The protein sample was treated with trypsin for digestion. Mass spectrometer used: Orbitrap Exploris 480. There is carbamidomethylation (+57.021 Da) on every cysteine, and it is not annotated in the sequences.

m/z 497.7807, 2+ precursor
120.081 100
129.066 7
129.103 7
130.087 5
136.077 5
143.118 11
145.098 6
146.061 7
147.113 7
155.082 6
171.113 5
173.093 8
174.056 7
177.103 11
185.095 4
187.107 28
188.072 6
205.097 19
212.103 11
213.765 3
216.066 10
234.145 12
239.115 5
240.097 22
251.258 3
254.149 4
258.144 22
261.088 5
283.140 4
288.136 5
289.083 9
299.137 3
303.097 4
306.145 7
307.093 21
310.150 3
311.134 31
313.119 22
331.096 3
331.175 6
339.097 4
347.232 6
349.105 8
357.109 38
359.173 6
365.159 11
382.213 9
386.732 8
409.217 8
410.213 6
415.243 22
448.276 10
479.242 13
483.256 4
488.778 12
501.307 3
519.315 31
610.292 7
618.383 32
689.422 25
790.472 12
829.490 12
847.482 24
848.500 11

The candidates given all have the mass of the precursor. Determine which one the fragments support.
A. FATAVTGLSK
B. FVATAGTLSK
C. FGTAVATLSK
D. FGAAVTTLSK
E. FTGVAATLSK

It's C: FGTAVATLSK.

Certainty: 99%
Ions assigned: 120.081 is immonium F, 129.103 is y1-H2O, 130.087 is y1-NH3, 143.118 is int. AV-CO, 145.098 is int. TA-CO, 147.113 is y1, 155.082 is int. TA-H2O, 171.113 is int. AV, 173.093 is int. TA, 177.103 is a2, 205.097 is b2, 234.145 is y2, 288.136 is b3-H2O, 306.145 is b3, 347.232 is y3, 359.173 is b4-H2O, 386.732 is y8-H2O(2+), 415.243 is y9-H2O(2+), 448.276 is y4, 488.778 is precursor-H2O(2+), 501.307 is y5-H2O, 519.315 is y5, 618.383 is y6, 689.422 is y7, 790.472 is y8, 829.490 is y9-H2O, 847.482 is y9